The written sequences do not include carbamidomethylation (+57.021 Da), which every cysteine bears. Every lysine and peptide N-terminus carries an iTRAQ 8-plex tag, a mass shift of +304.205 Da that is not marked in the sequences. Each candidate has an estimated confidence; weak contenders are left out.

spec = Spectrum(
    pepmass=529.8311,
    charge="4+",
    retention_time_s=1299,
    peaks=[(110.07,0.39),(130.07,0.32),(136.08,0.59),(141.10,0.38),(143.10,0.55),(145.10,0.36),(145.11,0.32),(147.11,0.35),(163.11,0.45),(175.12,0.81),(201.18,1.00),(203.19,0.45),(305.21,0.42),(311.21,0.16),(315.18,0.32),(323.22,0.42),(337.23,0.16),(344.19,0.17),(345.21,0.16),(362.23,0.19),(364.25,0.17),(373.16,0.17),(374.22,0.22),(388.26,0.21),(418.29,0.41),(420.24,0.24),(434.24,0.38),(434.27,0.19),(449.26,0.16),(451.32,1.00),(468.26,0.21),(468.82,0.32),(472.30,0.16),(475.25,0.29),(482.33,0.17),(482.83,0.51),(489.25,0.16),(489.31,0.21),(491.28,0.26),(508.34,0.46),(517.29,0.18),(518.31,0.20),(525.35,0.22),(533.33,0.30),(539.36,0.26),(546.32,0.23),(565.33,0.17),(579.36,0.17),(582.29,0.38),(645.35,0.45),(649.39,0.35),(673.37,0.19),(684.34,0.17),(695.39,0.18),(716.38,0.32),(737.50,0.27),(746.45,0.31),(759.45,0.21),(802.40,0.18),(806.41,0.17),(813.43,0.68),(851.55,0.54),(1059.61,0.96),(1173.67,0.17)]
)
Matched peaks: [(175.12, "y1"), (475.25, "y3"), (645.35, "y5"), (716.38, "y6"), (813.43, "y7"), (737.50, "b1"), (851.55, "b3"), (482.83, "b4^2+"), (539.36, "b5^2+"), (110.07, "immonium H"), (136.08, "immonium Y"), (305.21, "whole tag")]
Ranking:
- KGGLIILPAGIYHR [0.99]
Mods: only the fixed ones; Error: -8.9 ppm; Neutral mass: 2115.295 Da

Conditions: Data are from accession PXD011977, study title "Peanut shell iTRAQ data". Taxon: Arachis hypogaea. The sample: run type: fraction series; material: shell; extract: high-pH reversed-phase peptide fraction; itraq channels: mixed treatment conditions. The protease used was trypsin. The data come from TripleTOF 5600.